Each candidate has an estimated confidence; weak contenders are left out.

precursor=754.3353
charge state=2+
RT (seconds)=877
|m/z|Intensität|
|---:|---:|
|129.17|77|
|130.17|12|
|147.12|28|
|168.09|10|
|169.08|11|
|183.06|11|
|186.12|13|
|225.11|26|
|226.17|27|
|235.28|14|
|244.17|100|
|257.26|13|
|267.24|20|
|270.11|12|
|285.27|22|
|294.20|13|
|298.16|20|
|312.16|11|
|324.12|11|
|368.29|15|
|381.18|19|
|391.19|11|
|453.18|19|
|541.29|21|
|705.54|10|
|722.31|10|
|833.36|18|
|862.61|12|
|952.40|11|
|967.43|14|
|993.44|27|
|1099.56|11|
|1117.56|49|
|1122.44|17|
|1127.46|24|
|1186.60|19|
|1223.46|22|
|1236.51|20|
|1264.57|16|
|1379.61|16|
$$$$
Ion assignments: 129.17 = y1-H2O, 147.12 = y1, 168.09 = b2-H2O, 169.08 = b2-NH3, 186.12 = b2, 226.17 = y2-H2O, 244.17 = y2, 257.26 = a3, 267.24 = b3-H2O, 285.27 = b3, 368.29 = b4-H2O, 381.18 = y3, 541.29 = y4, 833.36 = y6, 967.43 = b8, 993.44 = y7, 1122.44 = y8, 1127.46 = b9, 1223.46 = y9, 1236.51 = a10, 1264.57 = b10, 1379.61 = y11
Candidates, best first:
1. KGVTEC[+57.0215]YEC[+57.0215]HPK - confident, 99%
Mods: carbamidomethylation on C6 and carbamidomethylation on C9; Intensity explained: 66%; Cleavages seen: 10 of 11; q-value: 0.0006; Source protein: SUMO-activating enzyme subunit 2 (UBA2, Q9UBT2); Location: 153-164; Species: Homo sapiens; Precursor neutral mass: 1506.656 Da; Order not fixed by the main ion series: Y7-E8

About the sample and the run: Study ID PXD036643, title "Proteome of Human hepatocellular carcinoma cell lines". The sample material stems from Homo sapiens. The sample: run type: fraction series; strain: HCCLM3; material: cultured cells; health: hepatocellular carcinoma; medium: DMEM with 10% fetal bovine serum; extract: whole-cell lysate tryptic peptides, high-pH reversed-phase fractionated; fraction: 1. Enzyme used for proteolysis: trypsin. Precursors were fragmented using HCD; instrument: Q Exactive HF. Fragment m/z values are accurate only to about 0.5.